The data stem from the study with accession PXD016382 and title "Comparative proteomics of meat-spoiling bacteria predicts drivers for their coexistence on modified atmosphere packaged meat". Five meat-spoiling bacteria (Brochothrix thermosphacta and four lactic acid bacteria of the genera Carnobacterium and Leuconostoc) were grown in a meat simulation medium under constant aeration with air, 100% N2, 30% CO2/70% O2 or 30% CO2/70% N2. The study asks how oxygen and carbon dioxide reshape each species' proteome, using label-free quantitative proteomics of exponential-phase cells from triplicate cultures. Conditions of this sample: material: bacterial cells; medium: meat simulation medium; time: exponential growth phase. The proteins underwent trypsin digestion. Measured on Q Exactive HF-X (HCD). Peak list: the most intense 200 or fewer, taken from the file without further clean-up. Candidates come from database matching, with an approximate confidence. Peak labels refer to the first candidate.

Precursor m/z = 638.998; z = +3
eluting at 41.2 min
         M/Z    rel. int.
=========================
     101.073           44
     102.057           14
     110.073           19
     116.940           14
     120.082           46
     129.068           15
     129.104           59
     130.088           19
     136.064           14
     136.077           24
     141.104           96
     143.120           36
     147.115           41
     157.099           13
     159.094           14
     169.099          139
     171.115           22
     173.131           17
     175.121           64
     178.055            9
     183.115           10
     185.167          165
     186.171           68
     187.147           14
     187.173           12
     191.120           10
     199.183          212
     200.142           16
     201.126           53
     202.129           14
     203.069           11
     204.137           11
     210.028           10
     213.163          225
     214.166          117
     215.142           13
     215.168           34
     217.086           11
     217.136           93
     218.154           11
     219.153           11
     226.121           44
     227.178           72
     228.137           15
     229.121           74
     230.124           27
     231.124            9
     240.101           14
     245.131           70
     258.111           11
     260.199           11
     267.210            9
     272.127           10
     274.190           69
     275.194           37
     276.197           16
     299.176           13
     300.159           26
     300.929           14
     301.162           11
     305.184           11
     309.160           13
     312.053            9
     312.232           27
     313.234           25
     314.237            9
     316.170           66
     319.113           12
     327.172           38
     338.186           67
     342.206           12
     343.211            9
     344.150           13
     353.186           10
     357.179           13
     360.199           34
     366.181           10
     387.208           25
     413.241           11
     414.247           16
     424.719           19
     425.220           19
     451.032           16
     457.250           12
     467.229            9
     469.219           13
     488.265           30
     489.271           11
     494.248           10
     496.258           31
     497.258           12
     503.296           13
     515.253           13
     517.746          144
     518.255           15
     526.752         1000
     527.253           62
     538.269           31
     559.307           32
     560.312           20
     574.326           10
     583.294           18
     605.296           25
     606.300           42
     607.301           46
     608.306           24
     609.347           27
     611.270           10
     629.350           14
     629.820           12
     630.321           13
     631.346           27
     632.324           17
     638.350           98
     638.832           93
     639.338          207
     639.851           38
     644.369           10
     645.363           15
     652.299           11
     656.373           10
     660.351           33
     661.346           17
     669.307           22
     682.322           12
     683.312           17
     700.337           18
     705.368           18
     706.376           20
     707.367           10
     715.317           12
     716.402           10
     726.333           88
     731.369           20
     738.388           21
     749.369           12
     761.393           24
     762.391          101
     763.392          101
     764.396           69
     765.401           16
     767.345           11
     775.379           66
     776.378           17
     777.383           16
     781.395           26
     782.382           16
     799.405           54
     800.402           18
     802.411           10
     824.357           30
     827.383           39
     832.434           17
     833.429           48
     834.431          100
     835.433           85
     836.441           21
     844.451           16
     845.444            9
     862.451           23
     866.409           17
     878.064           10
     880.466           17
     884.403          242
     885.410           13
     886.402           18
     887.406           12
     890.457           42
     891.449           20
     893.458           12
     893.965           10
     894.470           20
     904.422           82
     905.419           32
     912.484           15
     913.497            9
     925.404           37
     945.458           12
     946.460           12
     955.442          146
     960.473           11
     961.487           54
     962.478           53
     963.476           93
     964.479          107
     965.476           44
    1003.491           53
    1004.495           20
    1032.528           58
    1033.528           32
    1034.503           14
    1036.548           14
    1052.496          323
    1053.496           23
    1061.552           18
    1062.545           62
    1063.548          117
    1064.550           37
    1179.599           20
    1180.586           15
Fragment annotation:
* 175.121 = y1
* 360.199 = y3
* 488.265 = y4
* 559.307 = y5
* 660.351 = y6
* 775.379 = y7
* 904.422 = y8
* 1003.491 = y9
* 457.250 = b4
* 700.337 = b7
* 799.405 = b8
* 912.484 = b9
* 886.402 = y8-H2O
* 240.101 = b2-NH3
* 353.186 = b3-NH3
* 682.322 = b7-H2O
* 683.312 = b7-NH3
* 781.395 = b8-H2O
* 782.382 = b8-NH3
* 894.470 = b9-H2O
* 101.073 = a1
* 102.057 = imm(E)
* 489.271 = y4 iso1
* 560.312 = y5 iso1
* 776.378 = y7 iso1
* 777.383 = y7 iso2
* 800.402 = b8 iso1
* 887.406 = y8-H2O iso1
* 905.419 = y8 iso1
* 1004.495 = y9 iso1
ID: QQLSEGGVIVEDTAQGQR
P(correct): 90%
Could also be: none found
Elemental formula: C78H131N25O31 | Bonds covered: 11 of 17 | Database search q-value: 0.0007 | Protein: Cysteine--tRNA ligase (cysS, A0AB35FZW8) | Position in protein: 448-465 | Organism: Leuconostoc gelidum
Apparently also in the isolation window: EQGIHTTLITGDSEMTGK, charge 3, m/z 639.99; its peaks: y1 147.115, y2 204.137, b2 258.111, y3 305.184, y8 824.357, b8 880.466, y9 925.404